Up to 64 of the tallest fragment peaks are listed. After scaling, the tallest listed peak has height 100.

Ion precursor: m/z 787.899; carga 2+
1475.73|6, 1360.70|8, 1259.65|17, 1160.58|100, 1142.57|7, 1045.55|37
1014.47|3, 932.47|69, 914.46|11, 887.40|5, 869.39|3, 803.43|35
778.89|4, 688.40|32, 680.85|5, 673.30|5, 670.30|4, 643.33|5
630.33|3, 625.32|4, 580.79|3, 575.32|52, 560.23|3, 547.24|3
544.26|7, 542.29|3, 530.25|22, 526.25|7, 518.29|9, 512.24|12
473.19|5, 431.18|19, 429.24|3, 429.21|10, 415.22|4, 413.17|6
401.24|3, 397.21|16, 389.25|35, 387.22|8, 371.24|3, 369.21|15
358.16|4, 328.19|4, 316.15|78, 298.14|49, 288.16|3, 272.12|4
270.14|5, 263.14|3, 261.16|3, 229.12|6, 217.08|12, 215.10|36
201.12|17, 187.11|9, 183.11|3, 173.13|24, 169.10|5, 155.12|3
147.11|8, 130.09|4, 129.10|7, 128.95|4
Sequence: VDTVDIEDIGEK[GG]K
Certainty: 99%
PTMs: a diglycine remnant of ubiquitin on K12; Chemical formula: C66H111N17O27; Monoisotopic mass: 1573.7835 Da; Explained intensity: 91%; Bonds covered: 12 of 12; Neutral mass: 1573.783 Da; Specificity: one end was not made by the enzyme
Fragment matches:
1475.73|6 = y12, 1360.70|8 = y11, 1259.65|17 = y10, 1160.58|100 = y9, 1142.57|7 = y9-H2O, 1045.55|37 = y8
1014.47|3 = unknown, 932.47|69 = y7, 914.46|11 = y7-H2O, 887.40|5 = b8, 869.39|3 = b8-H2O, 803.43|35 = y6
778.89|4 = precursor-H2O²⁺, 688.40|32 = y5, 680.85|5 = y11²⁺, 673.30|5 = unknown, 670.30|4 = unknown, 643.33|5 = b6
630.33|3 = y10²⁺, 625.32|4 = b6-H2O, 580.79|3 = y9²⁺, 575.32|52 = y4, 560.23|3 = unknown, 547.24|3 = unknown
544.26|7 = unknown, 542.29|3 = int. IGEK[GG], 530.25|22 = b5, 526.25|7 = unknown, 518.29|9 = y3, 512.24|12 = b5-H2O
473.19|5 = int. DIED, 431.18|19 = int. DTVD, 429.24|3 = int. TVDI, 429.21|10 = int. GEK[GG], 415.22|4 = b4, 413.17|6 = unknown
401.24|3 = unknown, 397.21|16 = b4-H2O, 389.25|35 = y2, 387.22|8 = a4, 371.24|3 = y2-H2O, 369.21|15 = unknown
358.16|4 = int. DIE, 328.19|4 = int. VDI, 316.15|78 = b3, 298.14|49 = b3-H2O, 288.16|3 = a3, 272.12|4 = unknown
270.14|5 = unknown, 263.14|3 = unknown, 261.16|3 = unknown, 229.12|6 = int. DI, 217.08|12 = int. DT, 215.10|36 = b2
201.12|17 = int. TV, 187.11|9 = a2, 183.11|3 = int. TV-H2O, 173.13|24 = int. TV-CO, 169.10|5 = unknown, 155.12|3 = unknown
147.11|8 = y1, 130.09|4 = y1-NH3, 129.10|7 = y1-H2O, 128.95|4 = unknown

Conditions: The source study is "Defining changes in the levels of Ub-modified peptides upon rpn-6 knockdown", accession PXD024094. The sample comes from Caenorhabditis elegans. Study of how proteasome loss changes ubiquitinated peptides in young adult Caenorhabditis elegans. Day-5 adult worms were fed control vector RNAi or rpn-6 RNAi, and diGly-modified peptides were enriched and quantified label-free. Proteins were proteolysed with trypsin. Acquisition: HCD on Q Exactive HF.